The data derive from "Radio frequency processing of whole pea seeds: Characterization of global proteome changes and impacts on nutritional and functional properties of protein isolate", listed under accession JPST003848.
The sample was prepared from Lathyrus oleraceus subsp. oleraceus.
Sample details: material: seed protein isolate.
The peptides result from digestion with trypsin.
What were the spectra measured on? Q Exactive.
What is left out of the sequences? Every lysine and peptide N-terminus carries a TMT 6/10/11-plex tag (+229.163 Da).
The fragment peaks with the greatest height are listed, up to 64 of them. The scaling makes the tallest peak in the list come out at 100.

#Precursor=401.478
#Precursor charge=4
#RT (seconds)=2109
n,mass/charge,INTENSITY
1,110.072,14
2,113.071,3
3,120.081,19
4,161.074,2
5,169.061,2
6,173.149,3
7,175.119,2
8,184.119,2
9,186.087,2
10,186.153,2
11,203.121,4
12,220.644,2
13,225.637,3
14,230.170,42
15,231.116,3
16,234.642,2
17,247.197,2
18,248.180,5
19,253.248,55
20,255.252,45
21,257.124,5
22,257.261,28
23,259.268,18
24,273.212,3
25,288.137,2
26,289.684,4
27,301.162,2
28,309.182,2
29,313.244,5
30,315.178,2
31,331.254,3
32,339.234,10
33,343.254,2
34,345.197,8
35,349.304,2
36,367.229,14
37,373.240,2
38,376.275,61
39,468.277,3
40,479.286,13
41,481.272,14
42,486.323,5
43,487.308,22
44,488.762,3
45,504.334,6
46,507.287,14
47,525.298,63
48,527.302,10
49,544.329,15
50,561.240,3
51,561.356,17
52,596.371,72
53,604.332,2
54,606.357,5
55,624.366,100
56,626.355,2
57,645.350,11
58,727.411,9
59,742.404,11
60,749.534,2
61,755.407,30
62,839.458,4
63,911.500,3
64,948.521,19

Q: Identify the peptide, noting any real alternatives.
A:
1. HTGVMVGMGQK | 99%

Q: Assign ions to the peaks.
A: 624.366 is b4; 596.371 is a4; 525.298 is b3; 376.275 is y1; 230.170 is tag ion; 755.407 is b5; 487.308 is y2-NH3; 561.356 is y3; 544.329 is y3-NH3; 110.072 is imm H; 507.287 is b3-H2O; 367.229 is b1; 339.234 is a1; 727.411 is a5; 504.334 is y2; 486.323 is y2-H2O; 606.357 is b4-H2O; 203.121 is int(VM-CO); 911.500 is b7; 468.277 is b2; 225.637 is b2-H2O(2+); 231.116 is int(VM); 234.642 is b2(2+); 288.137 is int(GVM); 186.087 is int(GQ); 184.119 is b1(2+)

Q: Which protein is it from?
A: Actin-1 (P30164, Pisum sativum), residues 41 to 51; the same sequence is also encoded elsewhere (other genes: 11).

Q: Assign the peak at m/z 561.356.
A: The ion y3 accounts for m/z 561.356: the last 3 residues (GQK), charge 1+.